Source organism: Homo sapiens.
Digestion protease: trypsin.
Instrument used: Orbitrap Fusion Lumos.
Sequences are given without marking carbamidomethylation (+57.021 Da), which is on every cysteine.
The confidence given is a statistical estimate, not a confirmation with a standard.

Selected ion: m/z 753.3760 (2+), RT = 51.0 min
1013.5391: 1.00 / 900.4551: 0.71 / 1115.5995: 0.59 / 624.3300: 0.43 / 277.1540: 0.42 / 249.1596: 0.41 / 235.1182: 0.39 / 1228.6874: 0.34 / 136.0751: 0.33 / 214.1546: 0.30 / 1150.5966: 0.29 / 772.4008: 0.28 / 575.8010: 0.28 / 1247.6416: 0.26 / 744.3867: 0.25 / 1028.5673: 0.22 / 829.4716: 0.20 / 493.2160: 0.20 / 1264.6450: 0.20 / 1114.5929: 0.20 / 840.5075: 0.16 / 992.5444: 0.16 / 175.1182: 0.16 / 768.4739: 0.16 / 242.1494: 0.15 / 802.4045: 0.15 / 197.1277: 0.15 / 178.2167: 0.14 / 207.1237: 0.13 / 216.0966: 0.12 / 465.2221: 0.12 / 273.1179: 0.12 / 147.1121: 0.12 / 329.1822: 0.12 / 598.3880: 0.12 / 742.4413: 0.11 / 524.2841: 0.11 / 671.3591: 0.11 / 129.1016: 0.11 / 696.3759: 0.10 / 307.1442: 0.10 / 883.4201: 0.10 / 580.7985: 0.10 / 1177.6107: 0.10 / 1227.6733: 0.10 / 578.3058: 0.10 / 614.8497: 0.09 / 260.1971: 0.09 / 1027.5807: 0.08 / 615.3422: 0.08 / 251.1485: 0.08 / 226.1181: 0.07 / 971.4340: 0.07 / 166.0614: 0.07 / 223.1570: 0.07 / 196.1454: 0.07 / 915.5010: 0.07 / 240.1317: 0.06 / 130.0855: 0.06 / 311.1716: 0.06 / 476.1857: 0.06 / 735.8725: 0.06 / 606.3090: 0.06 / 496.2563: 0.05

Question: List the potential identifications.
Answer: GSNPHLQTFTFTR [near certain]

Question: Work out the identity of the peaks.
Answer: y8 at 1013.5391, y7 at 900.4551, y10²⁺ at 624.3300, y9 at 1150.5966, y6 at 772.4008, y9²⁺ at 575.8010, y10 at 1247.6416, p-H2O²⁺ at 744.3867, b5 at 493.2160, y1 at 175.1182, a5 at 465.2221, y4 at 524.2841, y5 at 671.3591, y7-NH3 at 883.4201, a6 at 578.3058, b5-NH3 at 476.1857, b6 at 606.3090
Another precursor seems to contribute: QISGQYSGSPQLLK [z=2] - y1 at 147.1121, b2 at 242.1494, y2 at 260.1971, b3 at 329.1822, y5 at 598.3880, y7 at 742.4413, y8 at 829.4716, y9 at 992.5444, y12 at 1264.6450